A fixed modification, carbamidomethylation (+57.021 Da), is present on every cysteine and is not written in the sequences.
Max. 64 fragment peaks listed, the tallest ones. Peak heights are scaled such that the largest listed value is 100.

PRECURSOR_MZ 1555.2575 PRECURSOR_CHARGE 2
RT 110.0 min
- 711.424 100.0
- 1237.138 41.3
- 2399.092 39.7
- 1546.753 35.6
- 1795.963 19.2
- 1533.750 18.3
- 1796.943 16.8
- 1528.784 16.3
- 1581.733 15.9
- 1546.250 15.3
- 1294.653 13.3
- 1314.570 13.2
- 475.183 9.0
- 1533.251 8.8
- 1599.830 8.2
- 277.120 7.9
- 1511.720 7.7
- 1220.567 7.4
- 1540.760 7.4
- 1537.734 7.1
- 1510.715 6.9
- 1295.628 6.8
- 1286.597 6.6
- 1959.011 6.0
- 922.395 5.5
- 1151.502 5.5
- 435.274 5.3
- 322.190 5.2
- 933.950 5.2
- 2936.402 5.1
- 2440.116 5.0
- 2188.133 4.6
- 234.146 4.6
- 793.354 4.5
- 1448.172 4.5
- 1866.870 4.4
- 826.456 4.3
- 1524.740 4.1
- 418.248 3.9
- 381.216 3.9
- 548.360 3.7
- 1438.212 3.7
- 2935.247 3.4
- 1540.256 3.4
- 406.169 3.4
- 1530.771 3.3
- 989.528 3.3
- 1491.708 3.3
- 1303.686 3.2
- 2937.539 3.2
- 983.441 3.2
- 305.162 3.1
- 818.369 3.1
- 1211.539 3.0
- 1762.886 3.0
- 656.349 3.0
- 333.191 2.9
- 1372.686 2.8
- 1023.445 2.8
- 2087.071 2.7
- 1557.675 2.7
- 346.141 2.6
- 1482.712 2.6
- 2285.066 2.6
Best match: SFGTEDRETQYPVAPQSQVYDYILFR - almost certain, 99%
Modified residues: none; Elemental formula: C141H205N35O45; Precursor mass error: +5.6 ppm; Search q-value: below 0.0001; Order not shown by the fragments: S1-F2, G3-E5, P12-V13, P15-Q16, S17-V19, F25-R26
Annotation: 305.16 [y2-NH3] | 322.19 [y2] | 418.25 [y3-NH3] | 435.27 [y3] | 548.36 [y4] | 711.42 [y5] | 793.35 [b7] | 826.46 [y6] | 922.40 [b8] | 989.53 [y7] | 1023.45 [b9] | 1151.50 [b10] | 1237.14 [y20^2+] | 1294.65 [y21^2+] | 1303.69 [y10] | 1314.57 [b11] | 1438.21 [y24^2+] | 1528.78 [y12] | 1546.25 [parent-H2O^2+] | 1546.75 [parent-NH3^2+] | 1581.73 [b14] | 1599.83 [y13] | 1795.96 [y15] | 1959.01 [y16] | 2087.07 [y17] | 2188.13 [y18] | 2399.09 [b21]

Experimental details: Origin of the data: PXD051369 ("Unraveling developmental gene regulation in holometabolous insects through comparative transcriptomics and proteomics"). Sample source (organism): Bombyx mori. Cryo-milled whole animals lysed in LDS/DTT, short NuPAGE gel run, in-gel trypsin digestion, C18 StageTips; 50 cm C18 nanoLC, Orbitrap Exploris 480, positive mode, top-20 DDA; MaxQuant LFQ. The proteins underwent trypsin digestion. Instrument = Orbitrap Exploris 480; fragmentation = HCD.